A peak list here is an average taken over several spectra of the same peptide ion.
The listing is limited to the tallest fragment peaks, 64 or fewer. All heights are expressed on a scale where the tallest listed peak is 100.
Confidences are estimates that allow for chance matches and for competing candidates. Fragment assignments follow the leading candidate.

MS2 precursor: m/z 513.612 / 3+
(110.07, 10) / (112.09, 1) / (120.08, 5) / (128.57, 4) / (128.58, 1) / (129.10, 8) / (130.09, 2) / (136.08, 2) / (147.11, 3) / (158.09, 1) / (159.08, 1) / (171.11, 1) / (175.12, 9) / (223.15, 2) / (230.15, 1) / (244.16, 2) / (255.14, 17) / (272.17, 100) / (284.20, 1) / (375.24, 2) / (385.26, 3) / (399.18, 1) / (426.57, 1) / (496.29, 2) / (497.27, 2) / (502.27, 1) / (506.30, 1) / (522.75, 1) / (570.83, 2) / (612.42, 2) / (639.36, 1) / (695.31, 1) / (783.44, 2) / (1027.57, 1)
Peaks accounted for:
110.07 → imm H
112.09 → imm R-NH3
120.08 → imm F
136.08 → imm Y
158.09 → y1-NH3
175.12 → y1
375.24 → y6^2
385.26 → y3
399.18 → b3
426.57 → y10^3
570.83 → y9^2
612.42 → y5
639.36 → y10^2
1027.57 → y8
Ranked matches:
1. FNHIYDHVKPIR | 98%
Modified residues: none
Formula: C72H107N21O17
Matched intensity: 21%
Stretches of unproven order: F1-N2, Y5-D6, V8-K9, P10-I11

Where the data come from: The specimen is from Escherichia coli. Ion dissociation was performed by HCD.